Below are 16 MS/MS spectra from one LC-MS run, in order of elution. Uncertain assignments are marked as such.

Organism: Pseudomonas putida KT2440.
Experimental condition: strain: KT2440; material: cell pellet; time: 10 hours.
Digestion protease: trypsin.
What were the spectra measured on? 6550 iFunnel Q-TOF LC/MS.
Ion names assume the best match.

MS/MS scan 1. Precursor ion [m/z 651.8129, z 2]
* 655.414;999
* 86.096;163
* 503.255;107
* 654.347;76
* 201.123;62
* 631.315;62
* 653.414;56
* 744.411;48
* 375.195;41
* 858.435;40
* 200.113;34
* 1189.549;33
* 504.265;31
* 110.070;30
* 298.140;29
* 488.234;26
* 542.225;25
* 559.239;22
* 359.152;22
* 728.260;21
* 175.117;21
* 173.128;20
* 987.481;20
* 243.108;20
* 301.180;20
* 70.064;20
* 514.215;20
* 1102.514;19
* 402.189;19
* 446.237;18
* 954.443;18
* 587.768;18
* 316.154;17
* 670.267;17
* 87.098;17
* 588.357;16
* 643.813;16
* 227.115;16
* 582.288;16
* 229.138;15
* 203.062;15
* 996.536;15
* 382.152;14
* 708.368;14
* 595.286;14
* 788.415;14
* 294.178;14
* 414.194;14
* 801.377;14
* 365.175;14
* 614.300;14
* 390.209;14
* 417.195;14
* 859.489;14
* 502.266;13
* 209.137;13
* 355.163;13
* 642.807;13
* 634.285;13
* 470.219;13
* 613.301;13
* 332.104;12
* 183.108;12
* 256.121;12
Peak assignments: 175.117 [y1 +R]; 375.195 [y3 +AE]; 446.237 [y4 +A]; 503.255 [y5 +G]; 631.315 [y6 +Q]; 744.411 [y7 +L]; 858.435 [y8 +N]; 987.481 [y9 +E]; 1102.514 [y10 +D]; 1189.549 [y11 +S]; 595.286 [y11^2]; 201.123 [b2 +IS]; 316.154 [b3 +D]; 559.239 [b5 +EN]; 613.301 [y6-H2O]; 614.300 [y6-NH3]; 298.140 [b3-H2O]; 173.128 [a2]; 642.807 [precursor-H2O^2]; 86.096 [imm(L/I)]; 87.098 [imm(L/I) iso1]
Sequences that fit:
1) ISDENLQGAAER 0.99

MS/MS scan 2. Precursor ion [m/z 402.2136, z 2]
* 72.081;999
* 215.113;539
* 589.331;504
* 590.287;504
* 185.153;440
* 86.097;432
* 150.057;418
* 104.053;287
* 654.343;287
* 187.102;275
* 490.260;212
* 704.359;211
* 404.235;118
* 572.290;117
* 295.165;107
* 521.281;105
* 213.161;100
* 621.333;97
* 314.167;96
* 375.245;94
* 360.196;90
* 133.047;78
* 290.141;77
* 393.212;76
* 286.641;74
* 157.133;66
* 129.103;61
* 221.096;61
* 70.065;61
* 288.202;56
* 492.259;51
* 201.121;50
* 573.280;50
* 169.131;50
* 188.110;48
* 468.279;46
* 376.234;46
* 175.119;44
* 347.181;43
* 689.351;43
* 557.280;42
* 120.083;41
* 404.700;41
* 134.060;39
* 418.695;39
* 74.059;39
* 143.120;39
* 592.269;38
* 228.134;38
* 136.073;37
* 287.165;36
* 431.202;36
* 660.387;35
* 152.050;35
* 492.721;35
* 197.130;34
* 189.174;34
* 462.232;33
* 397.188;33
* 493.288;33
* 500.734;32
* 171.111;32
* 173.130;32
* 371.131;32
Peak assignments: 175.119 [y1 +R]; 288.202 [y2 +L]; 490.260 [y4 +DS]; 589.331 [y5 +V]; 295.165 [y5^2]; 704.359 [y6 +D]; 314.167 [b3 +VDV]; 393.212 [precursor-H2O^2]; 72.081 [imm(V)]; 86.097 [imm(L/I)]
Sequences that fit:
1) VDVDSLR 0.95

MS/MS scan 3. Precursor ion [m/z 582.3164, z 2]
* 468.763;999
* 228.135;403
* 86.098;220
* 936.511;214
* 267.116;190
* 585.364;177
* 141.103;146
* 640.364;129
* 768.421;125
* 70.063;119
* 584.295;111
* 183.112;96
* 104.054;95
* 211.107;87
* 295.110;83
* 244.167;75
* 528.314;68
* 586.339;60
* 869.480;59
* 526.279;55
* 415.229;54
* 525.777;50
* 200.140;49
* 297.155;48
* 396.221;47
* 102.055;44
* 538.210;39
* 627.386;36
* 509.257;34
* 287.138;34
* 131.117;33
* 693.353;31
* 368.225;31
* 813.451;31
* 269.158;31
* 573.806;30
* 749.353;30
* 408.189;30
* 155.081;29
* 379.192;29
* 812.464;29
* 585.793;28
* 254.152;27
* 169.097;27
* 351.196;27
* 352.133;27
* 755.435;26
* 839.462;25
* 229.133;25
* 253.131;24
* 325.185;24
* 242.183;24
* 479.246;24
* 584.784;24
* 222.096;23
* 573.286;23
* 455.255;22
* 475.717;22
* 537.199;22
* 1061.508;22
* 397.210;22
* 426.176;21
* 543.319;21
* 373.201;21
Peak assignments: 244.167 [y2 +PK]; 373.201 [y3 +E]; 543.319 [y5 +AV]; 640.364 [y6 +P]; 768.421 [y8 +GA]; 839.462 [y9 +A]; 936.511 [y10 +P]; 468.763 [y10^2]; 525.777 [y11^2 +N]; 228.135 [b2 +LN]; 325.185 [b3 +P]; 396.221 [b4 +A]; 455.255 [y4-NH3]; 526.279 [y5-NH3]; 211.107 [b2-NH3]; 379.192 [b4-NH3]; 200.140 [a2]; 368.225 [a4]; 573.806 [precursor-NH3^2]; 141.103 [int PA-CO]; 169.097 [int PA]; 297.155 [int PAGA]; 397.210 [int PAVE]; 70.063 [imm(P)]; 86.098 [imm(L/I)]; 102.055 [imm(E)]
Sequences that fit:
1) LNPAGAPAVEPK 0.90

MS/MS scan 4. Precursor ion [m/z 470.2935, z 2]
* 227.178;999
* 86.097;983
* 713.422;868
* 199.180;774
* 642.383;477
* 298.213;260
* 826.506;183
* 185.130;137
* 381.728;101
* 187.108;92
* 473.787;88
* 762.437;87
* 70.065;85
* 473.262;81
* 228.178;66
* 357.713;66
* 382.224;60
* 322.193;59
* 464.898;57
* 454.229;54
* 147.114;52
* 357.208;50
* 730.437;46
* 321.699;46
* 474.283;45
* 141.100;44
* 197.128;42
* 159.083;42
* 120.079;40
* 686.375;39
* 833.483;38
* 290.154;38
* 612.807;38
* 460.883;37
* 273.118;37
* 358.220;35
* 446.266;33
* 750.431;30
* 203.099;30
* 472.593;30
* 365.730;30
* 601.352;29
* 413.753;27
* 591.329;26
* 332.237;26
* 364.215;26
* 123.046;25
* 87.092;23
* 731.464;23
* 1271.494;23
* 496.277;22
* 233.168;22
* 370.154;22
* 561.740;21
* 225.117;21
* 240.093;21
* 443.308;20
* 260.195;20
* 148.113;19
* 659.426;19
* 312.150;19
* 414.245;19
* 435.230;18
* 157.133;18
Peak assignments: 147.114 [y1 +K]; 260.195 [y2 +I]; 446.266 [y4 +DA]; 642.383 [y6 +PV]; 321.699 [y6^2]; 713.422 [y7 +A]; 357.208 [y7^2]; 826.506 [y8 +L]; 413.753 [y8^2]; 227.178 [b2 +IL]; 298.213 [b3 +A]; 199.180 [a2]; 157.133 [int LA-CO]; 185.130 [int LA]; 197.128 [int PV]; 496.277 [int PVDAI]; 70.065 [imm(P)]; 86.097 [imm(L/I)]
Sequences that fit:
1) ILAPVDAIK 0.95

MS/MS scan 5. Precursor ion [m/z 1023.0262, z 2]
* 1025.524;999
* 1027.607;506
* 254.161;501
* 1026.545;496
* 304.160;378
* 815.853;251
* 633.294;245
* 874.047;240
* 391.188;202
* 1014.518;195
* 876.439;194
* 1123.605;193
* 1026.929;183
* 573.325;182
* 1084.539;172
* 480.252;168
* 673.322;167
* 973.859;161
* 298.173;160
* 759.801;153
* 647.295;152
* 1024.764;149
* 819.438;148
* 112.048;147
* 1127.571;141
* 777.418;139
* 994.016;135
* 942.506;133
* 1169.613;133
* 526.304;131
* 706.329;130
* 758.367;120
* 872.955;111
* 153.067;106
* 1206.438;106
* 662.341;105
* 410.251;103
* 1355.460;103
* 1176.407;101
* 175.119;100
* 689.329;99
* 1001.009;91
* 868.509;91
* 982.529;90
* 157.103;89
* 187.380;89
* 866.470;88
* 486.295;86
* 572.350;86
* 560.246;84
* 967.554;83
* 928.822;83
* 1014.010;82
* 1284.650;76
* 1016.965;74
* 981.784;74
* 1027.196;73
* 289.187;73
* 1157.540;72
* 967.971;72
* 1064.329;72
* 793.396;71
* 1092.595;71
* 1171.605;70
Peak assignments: 175.119 [y1 +R]; 304.160 [y2 +E]; 876.439 [y8]; 254.161 [b2 +RP]; 967.554 [b9]; 1169.613 [b11 +SD]; 1014.518 [precursor-NH3^2]
Sequences that fit:
1) RPVTTDLLASDSGVTIDER 0.90

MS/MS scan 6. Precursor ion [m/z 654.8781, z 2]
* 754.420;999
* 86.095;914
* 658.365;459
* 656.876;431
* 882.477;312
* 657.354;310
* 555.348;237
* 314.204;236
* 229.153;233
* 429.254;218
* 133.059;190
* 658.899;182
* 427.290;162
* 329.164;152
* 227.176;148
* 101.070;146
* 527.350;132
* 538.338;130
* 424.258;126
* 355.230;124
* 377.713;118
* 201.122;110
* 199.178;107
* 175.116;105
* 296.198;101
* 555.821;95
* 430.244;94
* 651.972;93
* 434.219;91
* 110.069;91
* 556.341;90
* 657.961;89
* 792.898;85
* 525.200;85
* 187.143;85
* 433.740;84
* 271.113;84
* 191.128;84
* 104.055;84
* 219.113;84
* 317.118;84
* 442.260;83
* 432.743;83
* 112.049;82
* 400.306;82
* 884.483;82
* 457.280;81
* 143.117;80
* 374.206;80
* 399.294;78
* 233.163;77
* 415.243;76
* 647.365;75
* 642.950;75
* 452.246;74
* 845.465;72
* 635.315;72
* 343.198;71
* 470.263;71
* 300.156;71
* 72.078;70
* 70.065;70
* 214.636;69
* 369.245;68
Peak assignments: 175.116 [y1 +R]; 754.420 [y7]; 377.713 [y7^2]; 882.477 [y8 +Q]; 201.122 [b2 +LS]; 314.204 [b3 +L]; 427.290 [b4 +L]; 555.348 [b5 +Q]; 296.198 [b3-H2O]; 399.294 [a4]; 527.350 [a5]; 355.230 [int LLQ]; 70.065 [imm(P)]; 86.095 [imm(L/I)]; 101.070 [imm(Q)]
Sequences that fit:
1) LSLLQPPNATVR 0.90

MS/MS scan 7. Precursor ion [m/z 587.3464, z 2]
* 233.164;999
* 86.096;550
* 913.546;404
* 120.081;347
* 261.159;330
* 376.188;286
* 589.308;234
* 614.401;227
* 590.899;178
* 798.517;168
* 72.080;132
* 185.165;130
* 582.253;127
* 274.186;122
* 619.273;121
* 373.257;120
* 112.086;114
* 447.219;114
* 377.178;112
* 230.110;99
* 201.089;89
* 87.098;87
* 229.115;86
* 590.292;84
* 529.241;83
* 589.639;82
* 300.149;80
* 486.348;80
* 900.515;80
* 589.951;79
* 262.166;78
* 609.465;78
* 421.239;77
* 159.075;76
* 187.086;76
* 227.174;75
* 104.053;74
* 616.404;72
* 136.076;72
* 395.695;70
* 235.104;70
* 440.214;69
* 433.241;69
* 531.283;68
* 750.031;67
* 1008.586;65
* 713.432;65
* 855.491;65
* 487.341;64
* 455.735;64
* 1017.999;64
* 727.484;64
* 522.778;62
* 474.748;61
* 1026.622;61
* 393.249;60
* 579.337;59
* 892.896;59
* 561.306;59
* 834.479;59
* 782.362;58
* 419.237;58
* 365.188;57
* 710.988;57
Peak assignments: 274.186 [y2 +VR]; 373.257 [y3 +V]; 486.348 [y4 +L]; 614.401 [y5 +Q]; 727.484 [y6 +L]; 798.517 [y7 +A]; 913.546 [y8 +D]; 1026.622 [y9 +I]; 261.159 [b2 +FI]; 376.188 [b3 +D]; 447.219 [b4 +A]; 900.515 [b8]; 233.164 [a2]; 72.080 [imm(V)]; 86.096 [imm(L/I)]; 112.086 [imm(R-NH3)]; 120.081 [imm(F)]
Sequences that fit:
1) FIDALQLVVR 0.99

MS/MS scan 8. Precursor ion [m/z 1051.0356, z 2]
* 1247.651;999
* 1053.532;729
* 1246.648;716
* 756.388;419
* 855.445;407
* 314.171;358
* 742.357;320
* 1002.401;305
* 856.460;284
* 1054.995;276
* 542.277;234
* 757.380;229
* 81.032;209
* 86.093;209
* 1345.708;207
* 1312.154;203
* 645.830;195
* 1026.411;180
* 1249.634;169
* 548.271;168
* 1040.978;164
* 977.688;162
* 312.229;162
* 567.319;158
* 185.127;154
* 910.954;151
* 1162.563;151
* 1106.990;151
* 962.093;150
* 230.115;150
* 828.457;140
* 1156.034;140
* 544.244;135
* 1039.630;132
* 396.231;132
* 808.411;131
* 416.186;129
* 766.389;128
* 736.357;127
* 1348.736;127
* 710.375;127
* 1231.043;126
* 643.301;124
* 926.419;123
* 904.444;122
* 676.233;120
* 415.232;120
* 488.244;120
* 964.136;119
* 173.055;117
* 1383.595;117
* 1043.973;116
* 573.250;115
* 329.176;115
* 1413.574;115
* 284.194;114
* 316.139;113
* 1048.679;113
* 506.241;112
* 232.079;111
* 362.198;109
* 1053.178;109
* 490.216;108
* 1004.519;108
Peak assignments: 1246.648 [y11]; 1345.708 [y12 +V]; 185.127 [b2 +LA]; 314.171 [b3 +E]; 542.277 [b5 +LD]; 756.388 [b7 +DV]; 855.445 [b8 +V]; 1247.651 [y11 iso1]
Sequences that fit:
1) LAELDDVVPFLTENELGAR 0.90

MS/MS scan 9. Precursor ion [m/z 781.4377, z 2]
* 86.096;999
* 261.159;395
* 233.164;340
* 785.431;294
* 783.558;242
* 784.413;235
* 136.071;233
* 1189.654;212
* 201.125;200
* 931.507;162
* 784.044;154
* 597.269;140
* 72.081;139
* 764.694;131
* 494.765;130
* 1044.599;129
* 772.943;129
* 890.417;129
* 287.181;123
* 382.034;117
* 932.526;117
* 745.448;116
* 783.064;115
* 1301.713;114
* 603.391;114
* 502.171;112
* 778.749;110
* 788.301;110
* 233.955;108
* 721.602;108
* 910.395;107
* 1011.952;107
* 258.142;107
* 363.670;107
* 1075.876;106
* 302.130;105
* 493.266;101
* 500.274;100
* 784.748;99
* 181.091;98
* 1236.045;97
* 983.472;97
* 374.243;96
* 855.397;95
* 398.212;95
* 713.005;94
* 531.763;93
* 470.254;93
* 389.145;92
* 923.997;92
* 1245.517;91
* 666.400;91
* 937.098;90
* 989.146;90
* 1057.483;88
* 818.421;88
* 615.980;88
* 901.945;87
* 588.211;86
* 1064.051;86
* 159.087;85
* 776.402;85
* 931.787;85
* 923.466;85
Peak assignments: 818.421 [y7]; 931.507 [y8 +L]; 1044.599 [y9 +L]; 261.159 [b2 +IF]; 374.243 [b3 +I]; 233.164 [a2]; 258.142 [int ISG]; 86.096 [imm(L/I)]
Sequences that fit:
1) IFISGLLDITDNLK 0.90

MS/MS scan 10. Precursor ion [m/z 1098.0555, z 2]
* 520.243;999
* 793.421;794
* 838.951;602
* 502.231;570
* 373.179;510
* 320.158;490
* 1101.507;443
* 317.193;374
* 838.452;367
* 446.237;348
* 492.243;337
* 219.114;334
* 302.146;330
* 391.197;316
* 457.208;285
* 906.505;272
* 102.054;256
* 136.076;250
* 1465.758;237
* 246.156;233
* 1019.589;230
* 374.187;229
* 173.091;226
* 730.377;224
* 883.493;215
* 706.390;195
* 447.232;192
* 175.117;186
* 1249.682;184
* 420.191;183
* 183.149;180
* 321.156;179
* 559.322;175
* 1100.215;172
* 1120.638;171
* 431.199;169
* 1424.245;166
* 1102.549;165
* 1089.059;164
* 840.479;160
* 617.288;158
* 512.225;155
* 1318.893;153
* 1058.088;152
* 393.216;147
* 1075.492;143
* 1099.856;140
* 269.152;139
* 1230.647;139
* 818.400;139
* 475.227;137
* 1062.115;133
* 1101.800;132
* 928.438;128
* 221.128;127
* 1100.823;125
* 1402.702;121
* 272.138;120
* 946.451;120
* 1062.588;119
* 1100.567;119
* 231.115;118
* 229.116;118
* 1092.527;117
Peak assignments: 175.117 [y1 +R]; 246.156 [y2 +A]; 317.193 [y3 +A]; 446.237 [y4 +E]; 559.322 [y5 +L]; 706.390 [y6 +F]; 793.421 [y7 +S]; 906.505 [y8 +L]; 1019.589 [y9 +L]; 1120.638 [y10 +T]; 1249.682 [y11 +E]; 1465.758 [y13 +SE]; 838.452 [y15^2 +PI]; 219.114 [b2 +AF]; 320.158 [b3 +T]; 391.197 [b4 +A]; 520.243 [b5 +E]; 617.288 [b6 +P]; 730.377 [b7 +I]; 946.451 [b9 +SE]; 1075.492 [b10 +E]; 1402.702 [b13 +TLL]; 302.146 [b3-H2O]; 502.231 [b5-H2O]; 928.438 [b9-H2O]; 492.243 [a5]; 1089.059 [precursor-H2O^2]; 173.091 [int TA]; 102.054 [imm(E)]; 838.951 [y15^2 iso1]
Sequences that fit:
1) AFTAEPISEETLLSFLEAAR 0.99

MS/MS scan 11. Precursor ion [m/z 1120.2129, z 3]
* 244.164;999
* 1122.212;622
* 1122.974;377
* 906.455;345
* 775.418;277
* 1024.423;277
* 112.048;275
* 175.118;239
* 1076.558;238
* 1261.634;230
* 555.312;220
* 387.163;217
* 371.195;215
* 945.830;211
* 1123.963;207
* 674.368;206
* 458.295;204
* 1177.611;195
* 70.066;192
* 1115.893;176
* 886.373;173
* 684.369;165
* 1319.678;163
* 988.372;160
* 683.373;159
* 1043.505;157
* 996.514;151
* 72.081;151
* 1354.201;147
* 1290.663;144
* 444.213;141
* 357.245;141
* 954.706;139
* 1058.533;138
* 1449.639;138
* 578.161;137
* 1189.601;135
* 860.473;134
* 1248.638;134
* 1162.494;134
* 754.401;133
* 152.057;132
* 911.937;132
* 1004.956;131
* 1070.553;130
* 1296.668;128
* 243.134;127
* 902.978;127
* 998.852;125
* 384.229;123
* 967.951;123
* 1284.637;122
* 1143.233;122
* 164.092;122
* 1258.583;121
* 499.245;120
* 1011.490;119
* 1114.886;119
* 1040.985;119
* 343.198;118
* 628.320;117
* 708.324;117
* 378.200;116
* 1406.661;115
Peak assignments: 244.164 [y2 +PK]; 357.245 [y3 +L]; 458.295 [y4 +T]; 674.368 [y6 +TD]; 775.418 [y7 +T]; 906.455 [y8 +M]; 1076.558 [y10 +GI]; 1177.611 [y11 +T]; 1248.638 [y12 +A]; 1319.678 [y13 +A]; 243.134 [b2 +IE]; 371.195 [b4 +GA]; 683.373 [b7 +LQA]; 754.401 [b8 +A]; 1296.668 [b13]; 555.312 [y5-H2O]; 1058.533 [y10-H2O]; 343.198 [a4]; 387.163 [int WAE]; 70.066 [imm(P)]
Sequences that fit:
1) IEGALQAALDNLSENNWAEAATGIMTTDTLPK 0.90

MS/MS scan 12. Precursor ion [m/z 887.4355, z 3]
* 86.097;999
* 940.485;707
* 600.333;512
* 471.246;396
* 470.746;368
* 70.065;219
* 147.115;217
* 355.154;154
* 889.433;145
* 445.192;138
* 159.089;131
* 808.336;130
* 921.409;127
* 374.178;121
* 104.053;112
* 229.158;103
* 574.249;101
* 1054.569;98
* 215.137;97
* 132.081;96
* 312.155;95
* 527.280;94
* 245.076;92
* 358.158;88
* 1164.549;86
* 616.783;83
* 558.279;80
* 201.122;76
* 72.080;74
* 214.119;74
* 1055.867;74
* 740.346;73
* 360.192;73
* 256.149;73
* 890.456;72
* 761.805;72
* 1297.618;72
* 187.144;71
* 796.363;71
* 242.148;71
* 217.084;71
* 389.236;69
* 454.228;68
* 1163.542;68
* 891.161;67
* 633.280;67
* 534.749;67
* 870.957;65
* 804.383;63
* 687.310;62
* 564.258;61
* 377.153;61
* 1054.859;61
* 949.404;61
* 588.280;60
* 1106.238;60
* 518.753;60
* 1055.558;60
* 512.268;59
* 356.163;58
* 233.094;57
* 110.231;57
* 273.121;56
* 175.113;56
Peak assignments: 147.115 [y1 +K]; 600.333 [y5]; 940.485 [y8 +PGW]; 470.746 [y8^2]; 527.280 [y9^2 +L]; 1297.618 [y11 +DE]; 215.137 [b2 +IT]; 564.258 [b5 +DYA]; 808.336 [b7 +DE]; 921.409 [b8 +L]; 1163.542 [b10 +LE]; 229.158 [y2-NH3]; 312.155 [b3-H2O]; 187.144 [a2]; 201.122 [int SL]; 245.076 [int DE]; 358.158 [int DEL]; 445.192 [int ESLD]; 454.228 [int PEQV]; 471.246 [int DELL]; 70.065 [imm(P)]; 72.080 [imm(V)]; 86.097 [imm(L/I)]; 159.089 [imm(W)]; 1164.549 [b10 iso1]
Sequences that fit:
1) ITDYADELLESLDELPGWPEQVK 0.90

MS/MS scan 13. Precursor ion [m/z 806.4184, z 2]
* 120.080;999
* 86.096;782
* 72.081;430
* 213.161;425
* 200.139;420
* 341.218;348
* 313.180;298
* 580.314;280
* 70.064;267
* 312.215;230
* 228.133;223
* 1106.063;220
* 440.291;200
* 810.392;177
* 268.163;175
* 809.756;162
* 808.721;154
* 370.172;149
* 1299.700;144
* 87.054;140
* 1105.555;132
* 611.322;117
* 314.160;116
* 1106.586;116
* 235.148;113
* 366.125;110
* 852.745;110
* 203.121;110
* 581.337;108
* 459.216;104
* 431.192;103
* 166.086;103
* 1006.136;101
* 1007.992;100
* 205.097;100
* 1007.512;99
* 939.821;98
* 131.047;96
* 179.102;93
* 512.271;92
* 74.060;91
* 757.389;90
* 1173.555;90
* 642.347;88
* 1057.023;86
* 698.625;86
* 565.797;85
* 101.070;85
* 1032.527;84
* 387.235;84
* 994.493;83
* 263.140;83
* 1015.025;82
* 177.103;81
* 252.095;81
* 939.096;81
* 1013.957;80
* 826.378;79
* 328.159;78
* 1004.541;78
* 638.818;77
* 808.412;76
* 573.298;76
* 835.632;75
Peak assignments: 166.086 [y1 +F]; 370.172 [y3 +GF]; 580.314 [y5 +PL]; 228.133 [b2 +NL]; 341.218 [b3 +L]; 440.291 [b4 +V]; 1032.527 [b9]; 1299.700 [b12 +PLG]; 87.054 [a1]; 200.139 [a2]; 1004.541 [a9]; 177.103 [int GF-CO]; 205.097 [int GF]; 213.161 [int LV]; 268.163 [int PLG]; 70.064 [imm(P)]; 72.081 [imm(V)]; 86.096 [imm(L/I)]; 120.080 [imm(F)]
Sequences that fit:
1) NLLVSYDINPLGFF 0.99

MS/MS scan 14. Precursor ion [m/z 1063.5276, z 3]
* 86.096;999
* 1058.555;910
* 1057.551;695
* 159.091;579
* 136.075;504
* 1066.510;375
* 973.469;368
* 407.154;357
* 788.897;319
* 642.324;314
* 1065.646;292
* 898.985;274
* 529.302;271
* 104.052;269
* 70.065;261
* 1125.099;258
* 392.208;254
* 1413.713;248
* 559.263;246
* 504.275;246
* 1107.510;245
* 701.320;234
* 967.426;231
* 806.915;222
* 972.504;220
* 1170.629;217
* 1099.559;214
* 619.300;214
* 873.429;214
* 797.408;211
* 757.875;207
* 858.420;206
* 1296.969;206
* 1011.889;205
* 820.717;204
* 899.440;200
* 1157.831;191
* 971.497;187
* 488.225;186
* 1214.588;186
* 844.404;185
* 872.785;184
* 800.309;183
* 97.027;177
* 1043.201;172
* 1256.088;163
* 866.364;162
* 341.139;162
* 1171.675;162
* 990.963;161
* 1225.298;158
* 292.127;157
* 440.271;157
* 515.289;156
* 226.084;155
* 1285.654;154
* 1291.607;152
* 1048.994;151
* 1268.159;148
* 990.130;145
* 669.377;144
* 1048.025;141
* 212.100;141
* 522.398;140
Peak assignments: 504.275 [y6]; 619.300 [y7 +D]; 1057.551 [y11]; 1170.629 [y12 +L]; 1285.654 [y13 +D]; 1413.713 [y14 +Q]; 788.897 [y15^2 +Y]; 559.263 [b5]; 858.420 [b8 +GEL]; 971.497 [b9 +I]; 1099.559 [b11 +GA]; 1214.588 [b12 +D]; 407.154 [int YQD]; 70.065 [imm(P)]; 86.096 [imm(L/I)]; 136.075 [imm(Y)]; 159.091 [imm(W)]; 972.504 [b9 iso1]; 1058.555 [y11 iso1]
Sequences that fit:
1) TTEQVGELIGADWLVYQDLPDLIDSVGGGK 0.90

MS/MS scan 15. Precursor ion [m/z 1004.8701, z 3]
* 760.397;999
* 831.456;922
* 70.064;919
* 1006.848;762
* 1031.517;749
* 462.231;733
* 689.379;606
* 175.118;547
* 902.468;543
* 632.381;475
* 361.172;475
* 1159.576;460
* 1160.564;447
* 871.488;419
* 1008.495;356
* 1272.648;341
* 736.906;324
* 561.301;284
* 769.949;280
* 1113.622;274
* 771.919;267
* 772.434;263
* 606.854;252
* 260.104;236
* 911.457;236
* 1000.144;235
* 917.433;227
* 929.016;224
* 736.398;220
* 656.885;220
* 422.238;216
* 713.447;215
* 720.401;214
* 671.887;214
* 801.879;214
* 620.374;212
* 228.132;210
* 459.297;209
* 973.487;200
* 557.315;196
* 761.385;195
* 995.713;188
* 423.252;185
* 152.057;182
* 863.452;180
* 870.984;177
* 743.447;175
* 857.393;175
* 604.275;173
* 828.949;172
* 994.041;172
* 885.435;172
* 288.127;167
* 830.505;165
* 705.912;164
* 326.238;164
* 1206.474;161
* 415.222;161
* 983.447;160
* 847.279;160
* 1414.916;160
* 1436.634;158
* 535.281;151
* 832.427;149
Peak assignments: 175.118 [y1 +R]; 462.231 [y4 +TGE]; 561.301 [y5 +V]; 760.397 [y7 +AQ]; 902.468 [y9 +AA]; 1031.517 [y10 +E]; 1159.576 [y11 +Q]; 1272.648 [y12 +L]; 620.374 [b6]; 830.505 [b8 +PI]; 885.435 [y9-NH3]; 422.238 [int PPNI]; 632.381 [int PPNIPI]; 70.064 [imm(P)]
Sequences that fit:
1) VVPPNIPIPALAEVQMALQEAAAQVTGER 0.90

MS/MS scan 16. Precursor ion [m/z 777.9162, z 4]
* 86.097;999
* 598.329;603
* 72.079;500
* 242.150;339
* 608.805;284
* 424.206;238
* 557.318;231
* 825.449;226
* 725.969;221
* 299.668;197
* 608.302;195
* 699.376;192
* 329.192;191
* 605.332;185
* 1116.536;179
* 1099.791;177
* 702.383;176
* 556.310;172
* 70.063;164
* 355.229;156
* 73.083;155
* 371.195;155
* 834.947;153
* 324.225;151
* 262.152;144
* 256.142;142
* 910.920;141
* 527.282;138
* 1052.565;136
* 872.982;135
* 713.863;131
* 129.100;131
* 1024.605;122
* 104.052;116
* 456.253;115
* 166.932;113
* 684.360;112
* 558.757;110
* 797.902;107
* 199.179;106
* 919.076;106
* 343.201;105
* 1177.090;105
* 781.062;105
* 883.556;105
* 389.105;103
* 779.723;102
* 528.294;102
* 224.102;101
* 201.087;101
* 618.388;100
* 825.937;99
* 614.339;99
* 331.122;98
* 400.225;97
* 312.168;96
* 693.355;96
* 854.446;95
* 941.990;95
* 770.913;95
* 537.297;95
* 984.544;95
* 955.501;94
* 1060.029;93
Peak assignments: 329.192 [y3 +PGR]; 400.225 [y4 +A]; 598.329 [y6 +PT]; 299.668 [y6^2]; 699.376 [y7 +T]; 984.544 [y10 +LTA]; 312.168 [y3-NH3]; 825.449 [y16-H2O^2]; 825.937 [y16-NH3^2]; 70.063 [imm(P)]; 72.079 [imm(V)]; 86.097 [imm(L/I)]; 104.052 [imm(M)]
Sequences that fit:
1) MGTGVDELLEAVLLQAEILELTATPTAPGR 0.60